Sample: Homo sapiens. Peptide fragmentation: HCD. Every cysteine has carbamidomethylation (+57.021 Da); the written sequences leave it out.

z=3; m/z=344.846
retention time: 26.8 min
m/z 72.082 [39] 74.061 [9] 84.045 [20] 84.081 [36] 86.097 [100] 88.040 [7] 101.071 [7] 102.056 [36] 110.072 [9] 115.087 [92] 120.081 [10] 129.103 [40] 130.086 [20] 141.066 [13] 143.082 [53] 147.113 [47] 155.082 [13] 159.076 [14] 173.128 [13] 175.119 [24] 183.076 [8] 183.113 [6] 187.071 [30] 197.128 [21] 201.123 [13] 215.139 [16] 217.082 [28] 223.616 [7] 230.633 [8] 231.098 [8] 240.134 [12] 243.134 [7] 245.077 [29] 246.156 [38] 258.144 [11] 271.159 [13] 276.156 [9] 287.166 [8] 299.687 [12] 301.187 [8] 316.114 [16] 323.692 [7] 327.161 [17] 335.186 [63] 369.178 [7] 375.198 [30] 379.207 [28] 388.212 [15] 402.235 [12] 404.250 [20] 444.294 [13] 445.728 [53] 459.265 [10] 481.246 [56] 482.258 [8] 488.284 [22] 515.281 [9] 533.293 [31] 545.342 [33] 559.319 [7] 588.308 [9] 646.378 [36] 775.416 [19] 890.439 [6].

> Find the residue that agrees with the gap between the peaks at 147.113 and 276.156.
The two peaks differ by 129.043; this matches glutamate (E), residue mass 129.043.

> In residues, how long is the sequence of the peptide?
Residues: 9.

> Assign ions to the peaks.
74.061  y_1(2+)
84.045  immonium E-H2O
84.081  immonium K-NH3
86.097  immonium L/I
88.040  immonium D
102.056  immonium E
115.087  a_2
129.103  y_1-H2O
130.086  y_1-NH3
143.082  b_2
147.113  y_1
159.076  int(AD-CO)
187.071  int(AD)
215.139  int(EI-CO)
217.082  int(DE-CO)
243.134  int(EI)
245.077  int(DE)
258.144  y_2-H2O
276.156  y_2
316.114  int(ADE)
323.692  y_5(2+)
379.207  y_6-H2O(2+)
388.212  y_6(2+)
404.250  y_3
445.728  y_7(2+)
481.246  y_8(2+)
515.281  y_4-H2O
533.293  y_4
646.378  y_5
775.416  y_6
890.439  y_7

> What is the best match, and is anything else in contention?
AADEIEKEK (firm)

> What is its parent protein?
Ubiquitin thioesterase otulin (OTULIN, Q96BN8), residues 58 to 66.

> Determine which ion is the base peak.
At m/z 86.097: immonium L/I, corresponding to the immonium ion of leucine or isoleucine.

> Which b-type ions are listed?
b2.

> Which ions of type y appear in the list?
y1, y2, y3, y4, y5, y6, y7 and y8.